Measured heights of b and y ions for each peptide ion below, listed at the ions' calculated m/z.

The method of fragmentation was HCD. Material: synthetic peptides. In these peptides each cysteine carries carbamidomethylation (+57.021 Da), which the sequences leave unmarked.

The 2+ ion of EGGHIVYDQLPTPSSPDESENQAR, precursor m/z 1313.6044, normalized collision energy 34
peak 175.119 14 "y1"
peak 381.152 70 "b4"
peak 488.258 14 "y4"
peak 494.236 77 "b5"
peak 593.304 48 "b6"
peak 704.332 14 "y6"
peak 756.367 17 "b7"
peak 833.375 30 "y7"
peak 871.394 21 "b8"
peak 999.453 36 "b9"
peak 1045.454 20 "y9"
peak 1112.537 22 "b10"
peak 1316.571 32 "y12"
peak 1417.619 9 "y13"
peak 1514.672 100 "y14"
peak 1627.756 11 "y15"

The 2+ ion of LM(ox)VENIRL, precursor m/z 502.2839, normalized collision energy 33
peak 132.102 5 "y1"
peak 261.127 23 "b2"
peak 288.203 5 "y2"
peak 360.195 3 "b3"
peak 401.287 3 "y3"
peak 445.742 4 "y7^2"
peak 515.330 13 "y4"
peak 644.373 36 "y5"
peak 743.441 100 "y6"
peak 890.476 13 "y7"

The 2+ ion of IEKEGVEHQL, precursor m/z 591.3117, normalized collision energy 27
peak 243.134 52 "b2"
peak 260.160 11 "y2"
peak 371.229 9 "b3"
peak 397.219 22 "y3"
peak 461.735 24 "b8^2"
peak 470.248 100 "y8^2"
peak 500.271 18 "b4"
peak 525.764 79 "b9^2"
peak 526.262 39 "y4"
peak 534.770 69 "y9^2"
peak 656.361 11 "b6"
peak 682.352 50 "y6"
peak 811.394 58 "y7"
peak 922.463 43 "b8"
peak 939.489 72 "y8"
peak 1068.532 24 "y9"

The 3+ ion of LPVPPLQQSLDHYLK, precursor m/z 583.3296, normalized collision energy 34
peak 147.113 18 "y1"
peak 211.144 57 "b2"
peak 260.197 13 "y2"
peak 280.663 2 "y4^2"
peak 310.213 9 "b3"
peak 338.177 2 "y5^2"
peak 407.265 10 "b4"
peak 423.260 12 "y3"
peak 438.235 3 "y7^2"
peak 504.318 8 "b5"
peak 560.319 17 "y4"
peak 617.402 8 "b6"
peak 671.362 20 "y11^2"
peak 675.346 9 "y5"
peak 719.888 100 "y12^2"
peak 745.461 3 "b7"
peak 769.422 9 "y13^2"
peak 788.430 6 "y6"
peak 875.462 17 "y7"
peak 1003.521 9 "y8"
peak 1131.579 6 "y9"
peak 1244.663 4 "y10"
peak 1341.716 11 "y11"
peak 1438.769 2 "y12"

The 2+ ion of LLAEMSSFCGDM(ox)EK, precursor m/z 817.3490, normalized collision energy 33
peak 147.113 5 "y1"
peak 227.175 100 "b2"
peak 276.155 4 "y2"
peak 298.213 36 "b3"
peak 423.191 20 "y3"
peak 427.255 19 "b4"
peak 538.218 6 "y4"
peak 558.296 2 "b5"
peak 595.239 25 "y5"
peak 604.225 2 "y10^2"
peak 755.270 28 "y6"
peak 879.428 1 "b8"
peak 902.338 17 "y7"
peak 989.370 22 "y8"
peak 1076.402 39 "y9"
peak 1207.443 21 "y10"
peak 1336.485 10 "y11"
peak 1407.522 16 "y12"
peak 1520.607 1 "y13"

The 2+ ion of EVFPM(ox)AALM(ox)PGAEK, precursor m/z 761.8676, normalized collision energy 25
peak 229.118 9 "b2"
peak 276.155 1 "y2"
peak 376.187 2 "b3"
peak 501.267 10 "y5"
peak 574.278 100 "y11^2"
peak 647.812 32 "y12^2"
peak 648.302 11 "y6"
peak 761.386 5 "y7"
peak 832.423 4 "y8"
peak 903.460 6 "y9"
peak 1022.469 2 "b9"
peak 1050.496 2 "y10"
peak 1147.549 16 "y11"
peak 1294.617 1 "y12"

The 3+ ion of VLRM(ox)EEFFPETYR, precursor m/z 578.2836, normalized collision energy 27
peak 175.119 2 "y1"
peak 333.166 53 "y5^2"
peak 387.694 8 "b6^2"
peak 406.701 8 "y6^2"
peak 439.230 8 "y3"
peak 461.229 9 "b7^2"
peak 534.763 3 "b8^2"
peak 568.273 9 "y4"
peak 645.339 2 "b5"
peak 665.325 100 "y5"
peak 760.846 3 "y11^2"
peak 774.381 15 "b6"
peak 812.394 9 "y6"
peak 817.388 1 "y12^2"
peak 921.450 32 "b7"
peak 959.462 4 "y7"
peak 1068.518 13 "b8"

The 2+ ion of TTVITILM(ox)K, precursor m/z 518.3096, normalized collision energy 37
peak 147.113 36 "y1"
peak 203.103 81 "b2"
peak 294.148 100 "y2"
peak 302.171 13 "b3"
peak 407.232 86 "y3"
peak 520.316 25 "y4"
peak 621.364 79 "y5"
peak 734.448 39 "y6"
peak 833.516 9 "y7"

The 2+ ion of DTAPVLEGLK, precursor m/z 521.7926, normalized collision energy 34
peak 147.113 13 "y1"
peak 217.082 23 "b2"
peak 260.197 2 "y2"
peak 288.119 1 "b3"
peak 317.218 15 "y3"
peak 378.237 51 "y7^2"
peak 413.755 3 "y8^2"
peak 446.261 12 "y4"
peak 559.345 35 "y5"
peak 658.413 21 "y6"
peak 755.466 100 "y7"
peak 826.503 27 "y8"

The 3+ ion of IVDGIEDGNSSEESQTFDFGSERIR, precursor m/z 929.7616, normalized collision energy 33
peak 175.119 27 "y1"
peak 213.160 28 "b2"
peak 288.203 7 "y2"
peak 328.187 13 "b3"
peak 385.208 22 "b4"
peak 432.738 14 "y7^2"
peak 444.304 11 "y3"
peak 498.292 3 "b5"
peak 614.309 6 "y10^2"
peak 678.339 3 "y11^2"
peak 717.400 4 "y6"
peak 721.855 20 "y12^2"
peak 786.376 12 "y13^2"
peak 850.897 4 "y14^2"
peak 864.469 80 "y7"
peak 894.413 19 "y15^2"
peak 937.929 18 "y16^2"
peak 979.496 5 "y8"
peak 994.951 8 "y17^2"
peak 1023.462 100 "y18^2"
peak 1080.975 41 "y19^2"
peak 1145.496 60 "y20^2"
peak 1202.038 7 "y21^2"
peak 1227.612 3 "y10"
peak 1230.549 37 "y22^2"
peak 1288.063 36 "y23^2"
peak 1337.597 6 "y24^2"
peak 1442.702 3 "y12"

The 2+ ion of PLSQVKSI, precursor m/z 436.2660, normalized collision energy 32
peak 132.102 46 "y1"
peak 211.144 86 "b2"
peak 219.134 67 "y2"
peak 298.176 28 "b3"
peak 347.229 100 "y3"
peak 370.719 24 "b7^2"
peak 426.235 78 "b4"
peak 446.297 37 "y4"
peak 525.303 42 "b5"
peak 574.356 14 "y5"
peak 653.398 10 "b6"
peak 661.388 96 "y6"
peak 740.430 11 "b7"
peak 774.472 40 "y7"